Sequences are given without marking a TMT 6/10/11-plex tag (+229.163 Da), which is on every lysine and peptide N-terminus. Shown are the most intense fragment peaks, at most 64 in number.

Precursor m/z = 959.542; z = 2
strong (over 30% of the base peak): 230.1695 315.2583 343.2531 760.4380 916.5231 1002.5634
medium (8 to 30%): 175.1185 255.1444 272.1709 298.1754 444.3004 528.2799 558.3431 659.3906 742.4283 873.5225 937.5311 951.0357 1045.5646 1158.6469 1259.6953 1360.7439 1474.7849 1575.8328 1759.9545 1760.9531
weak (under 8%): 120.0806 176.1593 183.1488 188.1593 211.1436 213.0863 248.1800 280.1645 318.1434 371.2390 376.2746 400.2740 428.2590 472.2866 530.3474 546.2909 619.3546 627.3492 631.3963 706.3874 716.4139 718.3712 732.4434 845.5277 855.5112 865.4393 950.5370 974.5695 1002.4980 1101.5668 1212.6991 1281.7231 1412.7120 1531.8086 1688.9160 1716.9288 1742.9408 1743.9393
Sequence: LTNTTIEPLSFTVPR (99%)
Molecular formula: C84[13C]4H145N20[15N]O26 | Calculated monoisotopic mass: 1917.0774 Da | Explained intensity: 81% | Neutral mass: 1917.069 Da
Ion assignments: {"y1": 175.1185, "y2": 272.1709, "y3": 371.2390, "y4": 472.2866, "y5": 619.3546, "y6": 706.3874, "y8": 916.5231, "y9": 1045.5646, "y10": 1158.6469, "y11": 1259.6953, "y12": 1360.7439, "y13": 1474.7849, "y14": 1575.8328, "b1": 343.2531, "b2": 444.3004, "b3": 558.3431, "b4": 659.3906, "b5": 760.4380, "b6": 873.5225, "b7": 1002.5634, "b9": 1212.6991, "y2-NH3": 255.1444, "b5-H2O": 742.4283, "b6-H2O": 855.5112, "b10-H2O": 1281.7231, "a1": 315.2583, "a3": 530.3474, "a4": 631.3963, "a5": 732.4434, "a6": 845.5277, "a7": 974.5695, "precursor-H2O^2": 950.5370, "precursor-NH3^2": 951.0357, "int(PL-CO)": 183.1488, "int(PL)": 211.1436, "int(PLS-H2O)": 280.1645, "int(PLS)": 298.1754, "int(PLSFT)": 546.2909, "F immonium": 120.0806, "whole tag": 230.1695}

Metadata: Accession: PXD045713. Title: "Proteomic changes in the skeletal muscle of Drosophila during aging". This sample is of Drosophila melanogaster origin. Recorded for this sample: run type: fraction series; strain: w1118; material: thorax (skeletal muscle), male; mixed conditions: age 1 week and 8 weeks; fraction: 3. Proteolysis: trypsin. Spectra were recorded on Orbitrap Fusion using HCD fragmentation.